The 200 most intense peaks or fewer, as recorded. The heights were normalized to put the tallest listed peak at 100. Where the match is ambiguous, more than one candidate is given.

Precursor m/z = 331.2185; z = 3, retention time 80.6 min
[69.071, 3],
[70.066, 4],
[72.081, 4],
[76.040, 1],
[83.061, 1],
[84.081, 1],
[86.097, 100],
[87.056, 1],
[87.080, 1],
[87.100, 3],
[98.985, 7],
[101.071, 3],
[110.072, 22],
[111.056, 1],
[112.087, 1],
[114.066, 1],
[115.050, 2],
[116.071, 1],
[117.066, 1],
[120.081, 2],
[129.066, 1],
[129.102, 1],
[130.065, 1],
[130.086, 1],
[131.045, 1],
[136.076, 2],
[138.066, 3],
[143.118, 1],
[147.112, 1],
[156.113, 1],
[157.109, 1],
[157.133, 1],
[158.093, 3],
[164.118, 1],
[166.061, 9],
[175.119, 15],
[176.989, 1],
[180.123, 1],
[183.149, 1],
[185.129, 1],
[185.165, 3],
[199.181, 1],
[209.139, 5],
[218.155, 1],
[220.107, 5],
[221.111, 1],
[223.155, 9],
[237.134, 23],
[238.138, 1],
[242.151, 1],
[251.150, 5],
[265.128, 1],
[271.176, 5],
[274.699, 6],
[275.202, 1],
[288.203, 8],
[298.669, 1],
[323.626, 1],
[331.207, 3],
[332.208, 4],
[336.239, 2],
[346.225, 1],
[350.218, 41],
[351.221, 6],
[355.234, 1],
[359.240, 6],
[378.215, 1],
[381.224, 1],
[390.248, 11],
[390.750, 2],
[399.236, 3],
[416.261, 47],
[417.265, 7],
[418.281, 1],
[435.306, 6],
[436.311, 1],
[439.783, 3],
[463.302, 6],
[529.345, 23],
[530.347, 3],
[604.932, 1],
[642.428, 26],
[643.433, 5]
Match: LVHIIGALR
Reliability: near certain, 99%
Calculated mass: 990.6338 Da
Matched intensity: 85%
Backbone bonds with an ion: 8 of 8
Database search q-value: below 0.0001
Measured neutral mass: 990.634 Da
Residues the ladder does not order: none
Fragment matches:
immonium V	72.08
immonium L/I	86.10
immonium L/I 13C	87.10
internal-GA-CO	101.07
immonium H	110.07
immonium R-NH3	112.09
internal-GA	129.07
y1-H2O	157.11
internal-AL-CO	157.13
y1-NH3	158.09
y1	175.12
y3++	180.12
internal-AL	185.13
a2	185.17
internal-VH-CO	209.14
internal-HI-CO	223.16
internal-VH	237.13
internal-VH 13C	238.14
internal-IGA	242.15
internal-HI	251.15
y2-NH3	271.18
y2	288.20
b3	350.22
b3 13C	351.22
internal-IIGA	355.23
y3	359.24
y7++	390.25
y7++ 13C	390.75
y4-NH3	399.24
y4	416.26
y4 13C	417.27
a4	435.31
a4 13C	436.31
y8++	439.78
b4	463.30
y5	529.35
y5 13C	530.35
y6	642.43
y6 13C	643.43

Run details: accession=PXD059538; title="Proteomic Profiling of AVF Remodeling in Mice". This one is from Mus musculus. The study examines early vascular remodeling after arteriovenous fistula (AVF) creation in mice. Inferior vena cava tissue was collected at postoperative day 7 from AVF and sham-operated male mice and profiled by proteomics to find differentially expressed proteins and pathways. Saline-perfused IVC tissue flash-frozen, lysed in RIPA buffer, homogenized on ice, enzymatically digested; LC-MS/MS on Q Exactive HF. Experimental condition: material: inferior vena cava tissue; time: postoperative day 7. Cleaved with trypsin. Acquired on Q Exactive HF.